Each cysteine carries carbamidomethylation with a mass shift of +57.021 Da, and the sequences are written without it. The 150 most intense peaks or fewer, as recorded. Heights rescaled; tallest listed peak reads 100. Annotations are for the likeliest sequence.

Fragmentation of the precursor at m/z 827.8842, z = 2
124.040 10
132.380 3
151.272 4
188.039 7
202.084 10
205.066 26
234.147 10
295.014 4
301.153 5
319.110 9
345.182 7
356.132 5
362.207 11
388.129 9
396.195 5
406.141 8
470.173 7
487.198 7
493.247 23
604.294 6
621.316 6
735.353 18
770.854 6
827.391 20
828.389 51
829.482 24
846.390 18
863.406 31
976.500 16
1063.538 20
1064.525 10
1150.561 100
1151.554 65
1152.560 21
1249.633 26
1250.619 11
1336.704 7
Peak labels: 234.147 is y2 +SK | 362.207 is y3 +Q | 493.247 is y4 +M | 735.353 is y6 +NQ | 863.406 is y7 +Q | 976.500 is y8 +I | 1063.538 is y9 +S | 1150.561 is y10 +S | 1249.633 is y11 +V | 205.066 is b2 +GM[Oxidation] | 319.110 is b3 +N | 406.141 is b4 +S | 345.182 is y3-NH3 | 846.390 is y7-NH3 | 388.129 is b4-H2O | 487.198 is b5-H2O | 202.084 is internal NS | 301.153 is internal NSV | 1151.554 is y10 isotope | 1152.560 is y10 2nd isotope
Candidate peptides:
  GM[Oxidation]NSVSSIQNQMQSK	99%
Modifications: oxidation on M2 | Calculated mass: 1653.7451 Da | Mass error: +5.3 ppm | Bonds covered: 11 of 14 | Organism: Homo sapiens | Residues the ladder does not order: G1-M2, N10-Q11, S14-K15

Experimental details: The material is from Homo sapiens. Tandem mass spectra were obtained by HCD.